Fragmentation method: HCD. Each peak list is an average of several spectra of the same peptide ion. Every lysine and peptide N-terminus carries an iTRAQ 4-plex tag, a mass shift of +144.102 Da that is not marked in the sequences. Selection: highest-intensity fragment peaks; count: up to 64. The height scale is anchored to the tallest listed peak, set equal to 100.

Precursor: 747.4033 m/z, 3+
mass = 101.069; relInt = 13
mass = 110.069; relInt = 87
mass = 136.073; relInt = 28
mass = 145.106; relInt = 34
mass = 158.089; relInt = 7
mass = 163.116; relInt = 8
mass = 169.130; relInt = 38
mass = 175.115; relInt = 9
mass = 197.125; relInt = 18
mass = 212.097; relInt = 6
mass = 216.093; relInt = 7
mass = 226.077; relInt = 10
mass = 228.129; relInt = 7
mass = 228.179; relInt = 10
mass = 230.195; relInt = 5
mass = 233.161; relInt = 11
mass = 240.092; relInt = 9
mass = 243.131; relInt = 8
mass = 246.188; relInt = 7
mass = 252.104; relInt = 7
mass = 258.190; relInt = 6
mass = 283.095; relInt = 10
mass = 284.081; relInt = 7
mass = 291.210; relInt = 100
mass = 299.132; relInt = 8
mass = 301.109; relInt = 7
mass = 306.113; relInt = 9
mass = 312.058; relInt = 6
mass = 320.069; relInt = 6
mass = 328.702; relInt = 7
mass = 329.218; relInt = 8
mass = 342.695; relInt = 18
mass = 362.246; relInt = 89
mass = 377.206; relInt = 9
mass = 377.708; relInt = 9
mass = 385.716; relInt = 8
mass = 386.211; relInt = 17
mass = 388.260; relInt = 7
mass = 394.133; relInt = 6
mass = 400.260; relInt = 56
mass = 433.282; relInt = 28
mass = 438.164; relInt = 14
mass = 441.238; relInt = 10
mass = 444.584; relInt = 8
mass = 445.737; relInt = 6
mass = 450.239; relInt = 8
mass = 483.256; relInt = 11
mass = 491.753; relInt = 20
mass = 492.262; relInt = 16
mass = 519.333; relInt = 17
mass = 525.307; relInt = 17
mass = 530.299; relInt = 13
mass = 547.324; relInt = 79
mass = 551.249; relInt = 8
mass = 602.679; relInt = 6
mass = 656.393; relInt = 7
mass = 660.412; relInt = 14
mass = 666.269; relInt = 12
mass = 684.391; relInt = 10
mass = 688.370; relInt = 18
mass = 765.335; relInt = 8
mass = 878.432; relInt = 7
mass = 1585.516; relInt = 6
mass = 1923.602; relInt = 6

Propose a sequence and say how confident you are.
LAAFHSQTQPVIDYYAK, 99%

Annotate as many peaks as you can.
mz,ion
101.069,Imm-Q
110.069,Imm-H
136.073,Imm-Y
145.106,whole tag
169.130,internal PV-CO
197.125,internal PV
216.093,internal SQ
230.195,a1
258.190,b1
291.210,y1
342.695,b5++
362.246,y2
377.206,b6-H2O++
386.211,b6++
400.260,b3
441.238,b7-H2O++
450.239,b7++
491.753,b8-H2O++
492.262,b8-H2O++ iso1
519.333,a4
525.307,y3
547.324,b4
688.370,y4

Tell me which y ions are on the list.
y1, y2, y3 and y4.

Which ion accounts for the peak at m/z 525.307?
Peak at m/z 525.307, assigned y3: the last 3 residues (YAK), charge 1+.

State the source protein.
Adenylate kinase 4 (ADK1, O82514), residues 205 to 221.

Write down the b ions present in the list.
b1, b3, b4, b5, b6 and b7.